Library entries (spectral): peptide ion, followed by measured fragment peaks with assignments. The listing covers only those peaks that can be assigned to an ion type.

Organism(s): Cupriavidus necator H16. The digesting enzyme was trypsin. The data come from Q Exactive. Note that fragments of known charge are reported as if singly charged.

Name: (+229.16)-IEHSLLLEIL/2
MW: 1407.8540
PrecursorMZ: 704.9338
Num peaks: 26
102.06 2 immonium E
110.07 8 immonium H
132.10 3 y1
201.12 3 SL internal
215.14 8 LE-CO internal
227.18 4 y2-H2O
230.17 7 intact tag
243.14 7 LE internal
245.19 5 y2
315.26 2 a1
343.26 3 b1
356.22 3 y3-H2O
472.30 12 b2
581.36 6 a3
609.36 35 b3
668.40 13 a4
678.38 59 b4-H2O
696.39 100 b4
781.48 28 a5
791.47 51 b5-H2O
809.48 90 b5
894.57 17 a6
904.55 3 b6-H2O
922.56 69 b6
1035.65 10 b7
1164.69 10 b8
Probability: 99%

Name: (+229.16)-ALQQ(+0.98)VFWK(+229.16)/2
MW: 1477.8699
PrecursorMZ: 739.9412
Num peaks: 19
120.08 16 immonium F
159.09 8 immonium W
230.17 88 intact tag
273.21 15 a1
301.21 34 b1
376.28 43 y1
386.30 7 a2
414.29 19 b2
542.35 12 b3
562.36 19 y2
643.40 6 a4
671.40 25 b4
770.46 21 b5
808.49 10 y4
917.53 16 b6
937.54 8 y5
1065.60 6 y6
1178.68 7 y7
1478.88 100 precursor
Probability: 99%

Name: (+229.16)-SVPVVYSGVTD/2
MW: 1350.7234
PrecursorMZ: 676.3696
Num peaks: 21
134.05 5 y1
136.08 86 immonium Y
169.13 7 VP-CO internal
197.13 9 VP internal
201.12 9 VT internal
217.08 7 y2-H2O
230.17 36 intact tag
235.09 38 y2
258.15 6 GVT internal
317.20 16 b1
388.28 12 a2
416.27 49 b2
513.33 15 b3
584.40 11 a4
612.39 85 b4
683.47 11 a5
711.46 100 b5
874.53 13 b6
961.56 6 b7
1000.57 6 b8-H2O
1018.58 18 b8
Probability: 99%

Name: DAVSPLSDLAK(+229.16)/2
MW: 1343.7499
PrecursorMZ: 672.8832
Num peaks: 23
157.10 14 SP-CO internal
159.08 25 a2
183.15 52 PL-CO internal
185.09 21 SP internal
187.07 55 b2
187.11 18 VS internal
201.12 9 LS internal
211.15 23 PL internal
230.17 100 intact tag
258.15 12 a3
286.14 27 b3
298.18 18 SPL internal
373.17 9 b4
376.28 94 y1
413.21 18 PLSD internal
447.31 69 y2
560.40 51 y3
675.43 33 y4
762.46 83 y5
875.54 23 y6
954.59 11 y7-H2O
972.60 65 y7
1059.63 16 y8
Probability: 99%